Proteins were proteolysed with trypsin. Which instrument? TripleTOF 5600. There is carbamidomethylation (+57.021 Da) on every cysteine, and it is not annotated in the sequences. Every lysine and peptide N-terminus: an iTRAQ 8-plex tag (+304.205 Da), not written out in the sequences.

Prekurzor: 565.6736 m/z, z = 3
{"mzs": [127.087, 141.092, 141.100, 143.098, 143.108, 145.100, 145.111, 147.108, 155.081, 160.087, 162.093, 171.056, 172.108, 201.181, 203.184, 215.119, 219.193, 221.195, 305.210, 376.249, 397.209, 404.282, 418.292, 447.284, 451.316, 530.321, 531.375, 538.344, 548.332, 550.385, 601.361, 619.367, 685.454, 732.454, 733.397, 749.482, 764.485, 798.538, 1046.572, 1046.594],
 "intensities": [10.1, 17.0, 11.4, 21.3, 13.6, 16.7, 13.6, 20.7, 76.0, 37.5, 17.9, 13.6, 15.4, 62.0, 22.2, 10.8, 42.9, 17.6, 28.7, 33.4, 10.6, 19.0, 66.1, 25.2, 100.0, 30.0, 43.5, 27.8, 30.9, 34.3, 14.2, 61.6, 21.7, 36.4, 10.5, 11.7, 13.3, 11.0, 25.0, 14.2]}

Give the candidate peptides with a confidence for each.
1) LLPGLETESK [secure]

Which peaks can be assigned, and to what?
{"cleaved tag": 305.21, "b1": 418.29, "y1": 451.32, "b2": 531.38, "y2": 538.34, "b4": 685.45, "b5": 798.54}

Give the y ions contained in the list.
y1 and y2.

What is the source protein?
Dynein axonemal assembly factor 5 (Dnaaf5, B9EJR8), residues 31 to 40.